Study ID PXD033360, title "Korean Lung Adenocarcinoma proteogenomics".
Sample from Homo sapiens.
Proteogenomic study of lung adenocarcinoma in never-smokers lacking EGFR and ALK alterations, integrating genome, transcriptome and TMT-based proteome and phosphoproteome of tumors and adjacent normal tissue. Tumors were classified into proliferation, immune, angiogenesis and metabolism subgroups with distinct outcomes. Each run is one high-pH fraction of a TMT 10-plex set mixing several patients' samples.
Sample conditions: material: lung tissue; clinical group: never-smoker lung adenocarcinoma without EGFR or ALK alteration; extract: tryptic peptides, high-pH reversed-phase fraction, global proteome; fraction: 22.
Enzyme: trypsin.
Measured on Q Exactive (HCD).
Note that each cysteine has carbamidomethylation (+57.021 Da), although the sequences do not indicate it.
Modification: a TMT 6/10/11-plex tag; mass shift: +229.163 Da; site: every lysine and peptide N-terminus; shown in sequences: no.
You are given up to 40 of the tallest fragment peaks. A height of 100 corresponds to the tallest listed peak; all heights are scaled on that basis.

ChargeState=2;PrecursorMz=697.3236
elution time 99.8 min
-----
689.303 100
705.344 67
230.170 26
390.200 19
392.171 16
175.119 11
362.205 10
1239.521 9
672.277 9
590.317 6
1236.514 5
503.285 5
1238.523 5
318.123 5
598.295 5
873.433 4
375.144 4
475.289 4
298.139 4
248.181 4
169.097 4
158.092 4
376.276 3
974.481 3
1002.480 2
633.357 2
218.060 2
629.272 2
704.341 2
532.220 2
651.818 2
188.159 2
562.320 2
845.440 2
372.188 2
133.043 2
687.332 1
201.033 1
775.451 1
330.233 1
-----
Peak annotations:
y1	175.12
y3	392.17
y6	689.30
b1	390.20
b2	503.29
b3	590.32
b4	705.34
b6	873.43
b7	1002.48
y1-NH3	158.09
y2-NH3	318.12
y3-NH3	375.14
y6-NH3	672.28
b4-H2O	687.33
a1	362.21
a2	475.29
a3	562.32
a6	845.44
a7	974.48
PA internal	169.10
GC internal	218.06
PAE internal	298.14
imm. C(cam)	133.04
intact tag	230.17
Proposed peptide: CLSDPAEGCR
How sure: 0.99
Alternatives: none
Mods: only the fixed ones; Share of listed intensity explained: 86%; Bonds covered: 7 of 9; Protein: Dynein axonemal assembly factor 5 (DNAAF5, Q86Y56); Residues: 84-93; Species: Homo sapiens; Precursor neutral mass: 1392.633 Da; Order not fixed by the main ion series: P5-A6, G8-C9